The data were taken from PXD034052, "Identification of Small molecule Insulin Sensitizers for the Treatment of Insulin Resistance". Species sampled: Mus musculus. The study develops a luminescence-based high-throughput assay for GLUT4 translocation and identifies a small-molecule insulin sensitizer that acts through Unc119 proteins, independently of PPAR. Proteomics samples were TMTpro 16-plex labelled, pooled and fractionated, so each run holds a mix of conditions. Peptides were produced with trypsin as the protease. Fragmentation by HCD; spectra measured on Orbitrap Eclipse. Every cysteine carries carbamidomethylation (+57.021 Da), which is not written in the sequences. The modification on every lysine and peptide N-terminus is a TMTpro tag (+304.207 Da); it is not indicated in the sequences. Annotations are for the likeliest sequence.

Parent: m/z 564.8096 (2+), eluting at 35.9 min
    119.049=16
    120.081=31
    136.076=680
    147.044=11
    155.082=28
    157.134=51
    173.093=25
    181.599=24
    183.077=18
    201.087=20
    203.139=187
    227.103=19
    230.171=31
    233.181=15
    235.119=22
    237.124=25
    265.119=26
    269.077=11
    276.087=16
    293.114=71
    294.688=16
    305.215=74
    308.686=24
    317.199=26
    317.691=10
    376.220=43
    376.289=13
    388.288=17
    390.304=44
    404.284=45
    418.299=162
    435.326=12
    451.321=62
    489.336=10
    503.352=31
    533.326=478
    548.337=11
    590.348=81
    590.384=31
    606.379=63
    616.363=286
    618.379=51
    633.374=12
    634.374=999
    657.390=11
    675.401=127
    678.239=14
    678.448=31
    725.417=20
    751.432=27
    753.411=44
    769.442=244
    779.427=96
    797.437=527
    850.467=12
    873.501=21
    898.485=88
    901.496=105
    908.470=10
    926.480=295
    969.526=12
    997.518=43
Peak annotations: 203.139 is y2 +AL | 418.299 is b1 +L | 533.326 is b2 +D | 634.374 is b3 +T | 797.437 is b4 +Y | 926.480 is b5 +E | 997.518 is b6 +A | 616.363 is b3-H2O | 779.427 is b4-H2O | 908.470 is b5-H2O | 390.304 is a1 | 606.379 is a3 | 769.442 is a4 | 898.485 is a5 | 969.526 is a6 | 173.093 is internal-EA-CO | 183.077 is internal-EA-H2O | 201.087 is internal-EA | 237.124 is internal-TY-CO | 265.119 is internal-TY | 293.114 is internal-YE | 136.076 is imm(Y) | 305.215 is whole tag
Proposed peptide: LDTYEAL, near certain, 98%
Modifications: only the fixed ones
Calculated monoisotopic mass: 1127.6035 Da
Precursor error: +1.0 ppm
Explained intensity: 79%
Taxon: Mus musculus
Termini: one end was not made by the enzyme
Stretches of unproven order: none